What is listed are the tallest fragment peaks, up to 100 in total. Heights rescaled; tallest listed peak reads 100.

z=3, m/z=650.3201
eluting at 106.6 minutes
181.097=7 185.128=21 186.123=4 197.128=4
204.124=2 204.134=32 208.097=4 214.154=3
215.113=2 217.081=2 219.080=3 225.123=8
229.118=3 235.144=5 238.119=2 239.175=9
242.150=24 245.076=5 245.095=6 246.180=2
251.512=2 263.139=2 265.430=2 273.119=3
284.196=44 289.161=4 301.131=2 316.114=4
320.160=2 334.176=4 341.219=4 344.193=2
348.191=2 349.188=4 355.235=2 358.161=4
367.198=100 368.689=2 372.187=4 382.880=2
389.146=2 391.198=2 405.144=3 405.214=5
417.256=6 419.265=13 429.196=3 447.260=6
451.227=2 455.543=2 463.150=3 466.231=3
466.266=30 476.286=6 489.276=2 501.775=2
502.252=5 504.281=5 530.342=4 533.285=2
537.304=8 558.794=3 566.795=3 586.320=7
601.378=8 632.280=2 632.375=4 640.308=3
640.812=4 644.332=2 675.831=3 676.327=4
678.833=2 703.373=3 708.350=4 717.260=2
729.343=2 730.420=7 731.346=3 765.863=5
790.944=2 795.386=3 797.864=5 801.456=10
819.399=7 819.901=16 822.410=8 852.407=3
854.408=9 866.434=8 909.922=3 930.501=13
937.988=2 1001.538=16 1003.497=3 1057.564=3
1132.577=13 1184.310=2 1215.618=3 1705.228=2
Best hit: LQIDEAM[+15.9949]MAEAEALKNR (prob. 99%)
Chemical formula: C80H137N23O29S2
Theoretical neutral mass: 1947.9394 Da
Precursor error: -0.5 ppm
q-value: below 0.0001
From protein: Signal recognition particle protein (ffh, Q8KD87)
Protein positions: 194-210
Precursor neutral mass: 1947.938 Da
Identified fragments: 214.154 a2 | 225.123 b2-NH3 | 242.150 b2 | 289.161 y2 | 316.114 int. DEA | 355.235 b3 | 358.161 int. IDE | 417.256 y3 | 429.196 int. IDEA | 463.150 int. DEAM[+15.9949] | 530.342 y4 | 566.795 y10²⁺ | 601.378 y5 | 640.308 y11²⁺ | 640.812 y11²⁺ 13C | 675.831 y12²⁺ | 676.327 y12²⁺ 13C | 730.420 y6 | 731.346 y13-H2O²⁺ | 765.863 y14-CH4SO²⁺ | 797.864 y14²⁺ | 801.456 y7 | 822.410 y15-CH4SO²⁺ | 854.408 y15²⁺ | 909.922 y16-NH3²⁺ | 930.501 y8 | 1001.538 y9 | 1132.577 y10 | 1215.618 y11-CH4SO

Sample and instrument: Organism: Chlorobaculum tepidum TLS. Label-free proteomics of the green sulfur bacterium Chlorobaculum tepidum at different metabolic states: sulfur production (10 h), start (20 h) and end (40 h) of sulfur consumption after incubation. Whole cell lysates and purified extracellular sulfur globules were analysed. Lysis in S-TRAP buffer, TCEP/IAA, S-TRAP digestion, C18 desalting; nanoLC (C18, 45 min gradient for globules, 180 min for cells) on Orbitrap Fusion Lumos, DDA, HCD. The proteins had been digested by trypsin. Method used for fragmentation: HCD.